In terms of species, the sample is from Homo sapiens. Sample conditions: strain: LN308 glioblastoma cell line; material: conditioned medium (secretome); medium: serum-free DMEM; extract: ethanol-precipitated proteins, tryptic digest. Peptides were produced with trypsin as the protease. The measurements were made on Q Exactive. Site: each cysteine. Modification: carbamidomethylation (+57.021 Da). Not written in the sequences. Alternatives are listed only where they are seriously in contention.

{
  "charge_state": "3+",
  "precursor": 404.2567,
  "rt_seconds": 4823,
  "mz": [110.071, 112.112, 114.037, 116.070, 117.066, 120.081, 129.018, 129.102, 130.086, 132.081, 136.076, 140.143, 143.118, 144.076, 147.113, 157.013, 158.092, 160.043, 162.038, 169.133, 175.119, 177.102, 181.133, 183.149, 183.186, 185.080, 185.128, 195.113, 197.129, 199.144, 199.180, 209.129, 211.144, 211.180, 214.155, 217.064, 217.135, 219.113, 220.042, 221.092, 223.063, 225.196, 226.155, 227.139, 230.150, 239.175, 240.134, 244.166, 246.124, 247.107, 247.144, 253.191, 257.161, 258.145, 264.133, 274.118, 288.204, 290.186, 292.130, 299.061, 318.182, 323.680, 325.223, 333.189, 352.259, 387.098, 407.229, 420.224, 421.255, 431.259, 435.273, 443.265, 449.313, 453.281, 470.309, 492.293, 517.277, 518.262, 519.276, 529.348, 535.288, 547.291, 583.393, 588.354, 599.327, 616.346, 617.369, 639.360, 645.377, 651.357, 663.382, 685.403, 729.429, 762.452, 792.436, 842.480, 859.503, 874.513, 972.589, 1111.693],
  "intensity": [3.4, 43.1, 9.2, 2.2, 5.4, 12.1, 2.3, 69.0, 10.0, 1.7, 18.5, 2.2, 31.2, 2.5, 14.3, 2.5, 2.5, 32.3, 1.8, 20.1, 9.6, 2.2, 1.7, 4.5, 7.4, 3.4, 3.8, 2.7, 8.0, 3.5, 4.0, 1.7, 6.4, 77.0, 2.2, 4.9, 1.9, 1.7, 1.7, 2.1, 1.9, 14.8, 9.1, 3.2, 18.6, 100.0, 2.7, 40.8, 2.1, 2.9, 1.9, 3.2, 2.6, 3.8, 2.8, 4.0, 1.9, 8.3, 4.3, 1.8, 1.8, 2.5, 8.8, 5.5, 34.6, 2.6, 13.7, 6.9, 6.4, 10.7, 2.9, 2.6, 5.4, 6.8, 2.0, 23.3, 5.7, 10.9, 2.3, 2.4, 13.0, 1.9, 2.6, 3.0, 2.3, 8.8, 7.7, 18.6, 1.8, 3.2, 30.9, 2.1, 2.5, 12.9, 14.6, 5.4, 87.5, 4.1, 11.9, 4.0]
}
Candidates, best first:
1. [Delta:H(2)C(2)]-VLIPVKQYPK, fairly high, 85%
2. other, very low, 15%
Modified residues: an acetaldehyde adduct on the N-terminus
Mass error: -0.2 ppm
Intensity explained: 62%
Bonds covered: 8 of 9
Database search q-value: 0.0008
Measured neutral mass: 1209.748 Da
Identified fragments:
239.18 b2
859.50 y7
211.18 a2
129.10 y1-18
244.17 y2
352.26 b3
663.38 y5
169.13 internal PV-28
136.08 Y immonium
147.11 y1
407.23 y3
535.29 y4
762.45 y6
972.59 y8
518.26 y4-17
130.09 y1-17
226.16 y2-18
616.35 internal PVKQY
325.22 internal PVK
197.13 internal PV
420.22 internal KQY
453.28 internal PVKQ
211.14 internal IP
517.28 y4-18
449.31 b4
842.48 y7-17
183.15 internal IP-28
292.13 internal QY
227.14 y2-17
264.13 internal QY-28
257.16 internal KQ
323.68 y5-17^2